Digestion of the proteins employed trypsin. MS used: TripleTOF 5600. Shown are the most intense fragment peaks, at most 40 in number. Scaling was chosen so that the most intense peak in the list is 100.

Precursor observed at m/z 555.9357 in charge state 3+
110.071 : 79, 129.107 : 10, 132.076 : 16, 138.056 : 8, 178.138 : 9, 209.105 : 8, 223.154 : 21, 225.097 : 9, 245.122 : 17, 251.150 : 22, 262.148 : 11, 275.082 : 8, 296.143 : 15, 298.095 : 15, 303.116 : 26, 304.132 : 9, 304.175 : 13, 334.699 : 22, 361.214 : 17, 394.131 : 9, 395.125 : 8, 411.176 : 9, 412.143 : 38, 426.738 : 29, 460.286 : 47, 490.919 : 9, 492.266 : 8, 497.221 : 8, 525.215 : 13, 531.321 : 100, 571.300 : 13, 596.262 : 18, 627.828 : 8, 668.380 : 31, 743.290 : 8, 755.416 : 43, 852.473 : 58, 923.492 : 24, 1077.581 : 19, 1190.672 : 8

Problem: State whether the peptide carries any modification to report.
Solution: Yes, it bears carbamidomethylation on C2 and oxidation on M6.

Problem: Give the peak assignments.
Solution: {"110.071": "imm(H)", "223.154": "internal HL-CO", "225.097": "internal SH", "245.122": "y2-NH3", "251.150": "internal HL", "262.148": "y2", "275.082": "b2", "298.095": "internal C[Carbamidomethyl]H", "334.699": "y6^2", "361.214": "y3", "394.131": "b3-H2O", "411.176": "internal C[Carbamidomethyl]HL", "412.143": "b3", "426.738": "y8^2", "460.286": "y4", "525.215": "b4", "531.321": "y5", "571.300": "y11^2", "596.262": "b5", "627.828": "y12^2", "668.380": "y6", "743.290": "b6", "755.416": "y7", "852.473": "y8", "923.492": "y9", "1077.581": "y11-CH4SO"}

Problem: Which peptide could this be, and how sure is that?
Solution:
* NC[Carbamidomethyl]HLAM[Oxidation]APSHAVVSR (confident)

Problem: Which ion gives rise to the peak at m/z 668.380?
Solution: What appears at m/z 668.380 is y6, namely the last 6 residues (HAVVSR), charge 1+.

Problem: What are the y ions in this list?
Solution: y2, y3, y4, y5, y6, y7, y8, y9, y11 and y12.